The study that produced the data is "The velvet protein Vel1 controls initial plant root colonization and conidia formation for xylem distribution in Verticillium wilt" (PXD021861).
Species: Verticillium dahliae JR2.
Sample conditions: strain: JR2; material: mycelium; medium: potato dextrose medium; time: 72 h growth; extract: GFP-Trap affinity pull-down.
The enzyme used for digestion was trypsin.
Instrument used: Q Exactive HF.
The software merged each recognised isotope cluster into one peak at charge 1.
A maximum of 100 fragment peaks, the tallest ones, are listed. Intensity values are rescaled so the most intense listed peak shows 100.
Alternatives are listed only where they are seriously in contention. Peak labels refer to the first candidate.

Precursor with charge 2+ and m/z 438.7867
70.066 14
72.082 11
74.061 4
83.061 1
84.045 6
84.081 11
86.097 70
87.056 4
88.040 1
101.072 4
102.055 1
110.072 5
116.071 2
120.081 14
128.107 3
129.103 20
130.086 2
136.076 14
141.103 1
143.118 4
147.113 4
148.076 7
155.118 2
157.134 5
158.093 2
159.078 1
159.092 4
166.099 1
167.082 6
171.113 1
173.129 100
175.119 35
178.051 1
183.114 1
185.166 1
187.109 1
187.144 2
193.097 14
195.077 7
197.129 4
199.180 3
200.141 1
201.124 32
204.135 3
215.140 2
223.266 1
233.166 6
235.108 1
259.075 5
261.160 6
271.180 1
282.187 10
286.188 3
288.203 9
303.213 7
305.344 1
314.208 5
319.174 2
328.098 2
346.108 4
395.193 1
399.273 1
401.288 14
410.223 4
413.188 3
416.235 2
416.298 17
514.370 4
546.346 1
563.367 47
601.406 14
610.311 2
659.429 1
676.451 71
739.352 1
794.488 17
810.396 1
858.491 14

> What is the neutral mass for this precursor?
Using (m/z − 1.00728) × 2, the mass is 875.559 Da.

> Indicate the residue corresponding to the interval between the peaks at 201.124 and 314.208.
The step is 113.084; leucine or isoleucine (L/I) has residue mass 113.084 and matches it.

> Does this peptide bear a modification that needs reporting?
No reportable modification.

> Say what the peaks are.
175.119 y1, 303.213 y2, 416.298 y3, 563.367 y4, 282.187 y4^2, 676.451 y5, 201.124 b2, 314.208 b3, 158.093 y1-NH3, 286.188 y2-NH3, 399.273 y3-NH3, 546.346 y4-NH3, 659.429 y5-NH3, 183.114 b2-H2O, 173.129 a2, 233.166 internal IF-CO, 261.160 internal IF, 84.081 immonium K-NH3, 86.097 immonium L/I, 120.081 immonium F

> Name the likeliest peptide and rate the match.
1. SIIFLKR [0.98]